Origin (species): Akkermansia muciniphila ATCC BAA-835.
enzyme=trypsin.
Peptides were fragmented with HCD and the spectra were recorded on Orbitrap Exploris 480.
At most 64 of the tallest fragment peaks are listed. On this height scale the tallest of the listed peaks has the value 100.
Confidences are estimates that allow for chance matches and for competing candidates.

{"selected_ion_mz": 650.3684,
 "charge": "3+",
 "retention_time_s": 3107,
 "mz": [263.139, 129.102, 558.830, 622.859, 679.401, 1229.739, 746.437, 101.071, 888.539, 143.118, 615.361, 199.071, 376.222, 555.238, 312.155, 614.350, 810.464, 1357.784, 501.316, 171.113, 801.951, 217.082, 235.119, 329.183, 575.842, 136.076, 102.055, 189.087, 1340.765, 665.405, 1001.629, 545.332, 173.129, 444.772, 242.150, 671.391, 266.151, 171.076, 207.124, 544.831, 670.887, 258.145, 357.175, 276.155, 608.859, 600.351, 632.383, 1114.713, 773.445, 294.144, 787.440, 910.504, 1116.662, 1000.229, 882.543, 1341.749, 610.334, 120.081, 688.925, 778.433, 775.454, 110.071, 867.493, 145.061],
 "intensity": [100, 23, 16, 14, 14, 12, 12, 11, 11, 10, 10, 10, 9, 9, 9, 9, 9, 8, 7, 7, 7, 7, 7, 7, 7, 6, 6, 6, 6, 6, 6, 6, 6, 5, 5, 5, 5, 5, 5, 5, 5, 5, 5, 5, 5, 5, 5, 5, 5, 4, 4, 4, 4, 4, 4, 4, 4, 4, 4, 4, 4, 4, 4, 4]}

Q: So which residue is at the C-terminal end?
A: Phenylalanine, i.e. F.

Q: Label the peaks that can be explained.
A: y2+ (263.139), y3+ (376.222), y5+ (610.334), y10++ (575.842), y11++ (632.383), y12++ (688.925), y13++ (746.437), y14++ (810.464), b2+ (217.082), b14++ (787.440), y14-NH3++ (801.951), b2-H2O+ (199.071), b3-H2O+ (312.155), b5-H2O+ (555.238), b14-H2O++ (778.433), a1+ (102.055), a2+ (189.087), int. LG-CO (143.118), int. LG (171.113), int. PH-CO (207.124), int. PH (235.119), int. LQ (242.150), int. SLQ (329.183), int. LQD (357.175), immonium Q (101.071), immonium H (110.071), immonium F (120.081)

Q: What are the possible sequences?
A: ESLQDLLGLRLTPHLPF
Confidence: 0.99
Next best: nothing close

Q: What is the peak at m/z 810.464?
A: The ion y14++ accounts for m/z 810.464: the last 14 residues (QDLLGLRLTPHLPF), charge 2+.